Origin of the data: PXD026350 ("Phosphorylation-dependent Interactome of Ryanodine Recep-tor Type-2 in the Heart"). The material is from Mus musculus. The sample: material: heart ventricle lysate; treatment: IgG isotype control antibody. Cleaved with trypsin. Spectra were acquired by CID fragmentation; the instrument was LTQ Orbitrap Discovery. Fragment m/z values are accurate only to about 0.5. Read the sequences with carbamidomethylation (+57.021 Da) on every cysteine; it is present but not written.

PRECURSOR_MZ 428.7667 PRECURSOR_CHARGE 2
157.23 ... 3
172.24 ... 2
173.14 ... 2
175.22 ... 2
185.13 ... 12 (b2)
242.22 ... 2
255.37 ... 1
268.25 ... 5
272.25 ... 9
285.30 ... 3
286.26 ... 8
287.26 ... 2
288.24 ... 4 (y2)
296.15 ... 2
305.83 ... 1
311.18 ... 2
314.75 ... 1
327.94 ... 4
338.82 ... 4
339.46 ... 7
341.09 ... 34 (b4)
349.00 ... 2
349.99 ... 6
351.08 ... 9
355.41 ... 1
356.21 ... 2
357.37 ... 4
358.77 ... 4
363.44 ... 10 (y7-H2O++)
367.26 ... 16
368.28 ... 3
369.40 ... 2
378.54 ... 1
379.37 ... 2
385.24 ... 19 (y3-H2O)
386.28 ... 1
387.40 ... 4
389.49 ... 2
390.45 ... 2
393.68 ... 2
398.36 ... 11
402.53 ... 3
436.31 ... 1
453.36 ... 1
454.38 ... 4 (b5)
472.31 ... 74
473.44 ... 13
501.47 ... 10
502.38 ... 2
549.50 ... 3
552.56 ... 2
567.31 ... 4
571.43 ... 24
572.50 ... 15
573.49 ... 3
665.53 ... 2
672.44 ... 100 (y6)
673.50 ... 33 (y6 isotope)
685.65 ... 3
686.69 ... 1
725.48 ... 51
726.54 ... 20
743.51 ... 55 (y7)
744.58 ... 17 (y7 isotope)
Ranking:
* IAVGLDLR [80%]
* ALRMLPR [5%]
Observed mass: 855.519 Da